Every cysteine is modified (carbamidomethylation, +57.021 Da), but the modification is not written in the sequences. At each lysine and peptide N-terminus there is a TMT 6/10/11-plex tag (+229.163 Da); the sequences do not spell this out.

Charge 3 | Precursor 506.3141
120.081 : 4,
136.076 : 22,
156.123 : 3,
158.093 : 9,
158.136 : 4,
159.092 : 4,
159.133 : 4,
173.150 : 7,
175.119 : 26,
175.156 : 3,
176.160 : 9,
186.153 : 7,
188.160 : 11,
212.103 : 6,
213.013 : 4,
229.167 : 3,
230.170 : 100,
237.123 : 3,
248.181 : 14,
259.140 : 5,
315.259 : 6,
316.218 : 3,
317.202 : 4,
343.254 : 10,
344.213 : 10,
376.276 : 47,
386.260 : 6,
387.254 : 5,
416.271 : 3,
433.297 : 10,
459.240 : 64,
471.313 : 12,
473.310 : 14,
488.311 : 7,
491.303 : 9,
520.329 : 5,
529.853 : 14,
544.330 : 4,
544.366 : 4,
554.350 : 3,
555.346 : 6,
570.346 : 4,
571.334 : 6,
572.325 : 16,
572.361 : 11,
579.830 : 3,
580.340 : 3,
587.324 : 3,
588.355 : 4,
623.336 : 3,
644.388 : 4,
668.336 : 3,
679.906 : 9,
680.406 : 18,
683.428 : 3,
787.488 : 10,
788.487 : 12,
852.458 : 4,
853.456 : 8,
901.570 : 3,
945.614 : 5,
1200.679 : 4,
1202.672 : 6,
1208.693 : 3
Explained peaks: 376.276 y1 +K; 491.303 y2 +D; 945.614 y4 +PK; 473.310 y4 2+; 529.853 y5 2+ +I; 344.213 b1 +N; 459.240 b2 +D; 572.325 b3 +I; 571.334 b6 2+ +PKD; 416.271 y3-NH3 2+; 316.218 a1; 544.330 a3; 570.346 internal PKD; 683.428 internal DIPK; 230.170 intact tag
Proposed peptide: NDIPKDK, 98%
PTMs: only the fixed ones; Molecular formula: C59[13C]12H120N13[15N]3O19; Precursor mass error: -1.6 ppm; Bonds covered: 5 of 6; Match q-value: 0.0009; Protein: Lactoylglutathione lyase (Glo1, Q9CPU0); Protein positions: 79-85

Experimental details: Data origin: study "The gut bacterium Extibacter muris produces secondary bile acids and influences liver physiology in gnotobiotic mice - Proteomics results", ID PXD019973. The sample was obtained from Mus musculus. Sample details: material: liver. The peptides result from digestion with trypsin. The measurements were made on Q Exactive HF.